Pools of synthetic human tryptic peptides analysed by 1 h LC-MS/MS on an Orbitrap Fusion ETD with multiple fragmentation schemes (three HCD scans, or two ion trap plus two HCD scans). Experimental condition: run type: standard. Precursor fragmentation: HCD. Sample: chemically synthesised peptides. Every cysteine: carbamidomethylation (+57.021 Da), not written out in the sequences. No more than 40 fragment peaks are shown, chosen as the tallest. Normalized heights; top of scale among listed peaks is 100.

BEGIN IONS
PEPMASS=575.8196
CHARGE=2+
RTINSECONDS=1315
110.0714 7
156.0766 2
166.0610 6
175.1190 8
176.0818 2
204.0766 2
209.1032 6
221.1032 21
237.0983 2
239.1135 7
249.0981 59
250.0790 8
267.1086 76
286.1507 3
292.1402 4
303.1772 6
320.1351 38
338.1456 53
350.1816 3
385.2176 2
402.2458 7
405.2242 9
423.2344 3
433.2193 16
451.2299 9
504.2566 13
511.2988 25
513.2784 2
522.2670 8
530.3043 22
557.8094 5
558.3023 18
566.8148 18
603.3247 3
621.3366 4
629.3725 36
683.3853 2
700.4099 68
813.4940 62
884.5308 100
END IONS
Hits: {"EHALAVQVQR": "99%"}
Residues the ladder does not order: none
Peak identities:
884.5308: y8
267.1086: b2
700.4099: y6
813.4940: y7
249.0981: b2-H2O
338.1456: b3
320.1351: b3-H2O
629.3725: y5
511.2988: y9++
530.3043: y4
566.8148: precursor-H2O++
433.2193: b4-H2O
504.2566: b5-H2O
451.2299: b4
175.1190: y1
522.2670: b5
239.1135: a2
402.2458: y3
110.0714: immonium H
209.1032: internal HA
303.1772: y2
621.3366: b6
286.1507: y2-NH3
423.2344: a4
603.3247: b6-H2O
513.2784: y4-NH3
385.2176: y3-NH3
683.3853: y6-NH3